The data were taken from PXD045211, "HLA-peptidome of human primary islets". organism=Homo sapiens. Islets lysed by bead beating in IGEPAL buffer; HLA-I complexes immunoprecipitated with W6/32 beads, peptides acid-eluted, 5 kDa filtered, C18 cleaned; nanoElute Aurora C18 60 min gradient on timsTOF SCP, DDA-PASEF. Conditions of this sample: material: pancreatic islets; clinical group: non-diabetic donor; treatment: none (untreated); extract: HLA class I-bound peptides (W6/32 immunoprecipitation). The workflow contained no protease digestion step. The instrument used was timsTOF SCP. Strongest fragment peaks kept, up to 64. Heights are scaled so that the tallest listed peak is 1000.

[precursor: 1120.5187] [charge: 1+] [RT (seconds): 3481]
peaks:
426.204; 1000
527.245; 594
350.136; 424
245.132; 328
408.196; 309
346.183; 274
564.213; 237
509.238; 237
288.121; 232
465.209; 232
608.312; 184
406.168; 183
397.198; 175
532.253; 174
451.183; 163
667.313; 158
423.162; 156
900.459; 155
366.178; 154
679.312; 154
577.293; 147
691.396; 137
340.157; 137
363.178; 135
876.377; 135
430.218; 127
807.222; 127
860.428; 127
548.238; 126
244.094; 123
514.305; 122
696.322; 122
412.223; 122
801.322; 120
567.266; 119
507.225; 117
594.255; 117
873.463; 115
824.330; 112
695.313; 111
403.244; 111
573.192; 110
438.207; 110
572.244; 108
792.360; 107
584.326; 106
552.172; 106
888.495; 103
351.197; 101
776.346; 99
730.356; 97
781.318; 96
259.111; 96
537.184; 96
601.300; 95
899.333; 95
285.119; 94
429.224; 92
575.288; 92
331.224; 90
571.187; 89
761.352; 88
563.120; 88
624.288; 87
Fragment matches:
| m/z | ion |
|---|---|
| 245.132 | b2 |
| 288.121 | internal-GET |
| 350.136 | internal-YGE |
| 408.196 | b3 |
| 426.204 | y3 |
| 451.183 | internal-YGET |
| 465.209 | b4 |
| 509.238 | y4-H2O |
| 527.245 | y4 |
| 594.255 | b5 |
| 667.313 | a6 |
| 695.313 | b6 |
| 792.360 | b7 |
| 876.377 | y7 |
Peptide call: MLYGETPFY
Posterior probability: 0.99
Alternative assignments: none in contention
Modified residues: none
Formula: C54H73N9O15S
Calculated mass: 1119.4947 Da
Precursor error: +14.9 ppm
Explained intensity: 40%
Bonds covered: 6 of 8
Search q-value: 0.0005
Neutral mass: 1119.511 Da